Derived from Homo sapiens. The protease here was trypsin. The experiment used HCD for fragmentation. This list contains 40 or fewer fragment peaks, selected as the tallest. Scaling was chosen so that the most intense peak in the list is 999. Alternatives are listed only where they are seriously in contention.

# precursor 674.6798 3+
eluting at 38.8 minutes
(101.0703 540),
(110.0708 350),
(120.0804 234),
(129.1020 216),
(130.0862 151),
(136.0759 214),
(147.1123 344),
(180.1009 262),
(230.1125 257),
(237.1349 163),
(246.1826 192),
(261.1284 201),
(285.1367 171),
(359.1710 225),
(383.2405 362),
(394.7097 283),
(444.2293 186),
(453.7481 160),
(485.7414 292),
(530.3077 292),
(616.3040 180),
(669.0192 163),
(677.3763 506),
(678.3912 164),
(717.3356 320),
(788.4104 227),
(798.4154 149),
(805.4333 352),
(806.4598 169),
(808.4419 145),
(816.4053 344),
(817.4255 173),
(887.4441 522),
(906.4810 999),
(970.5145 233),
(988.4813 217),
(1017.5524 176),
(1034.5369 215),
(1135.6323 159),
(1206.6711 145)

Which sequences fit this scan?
{"IM[Oxidation]FHATVATQTQFFHVK": "high, 99%"}

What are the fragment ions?
mz,ion
101.0703,imm(Q)
110.0708,imm(H)
120.0804,imm(F)
129.1020,y1-H2O
130.0862,y1-NH3
147.1123,y1
230.1125,internal-TQ
237.1349,internal-HV
246.1826,y2
261.1284,b2
285.1367,internal-FH
359.1710,b6^2
383.2405,y3
394.7097,y6-NH3^2
444.2293,b8^2
453.7481,y7^2
485.7414,b9-H2O^2
530.3077,y4
677.3763,y5
717.3356,b6
788.4104,y6-NH3
805.4333,y6
816.4053,b7
887.4441,b8
906.4810,y7
988.4813,b9
1034.5369,y8

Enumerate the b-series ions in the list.
b2, b6, b7, b8 and b9.

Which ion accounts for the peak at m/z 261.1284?
The ion b2 gives the peak at m/z 261.1284; it corresponds to the first 2 residues (IM), charge 1+.

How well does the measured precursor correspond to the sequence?
With a calculated m/z of 674.6804, the error comes to -0.9 ppm.

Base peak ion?
The identity of the m/z 906.4810 peak is y7: the last 7 residues (TQFFHVK), charge 1+.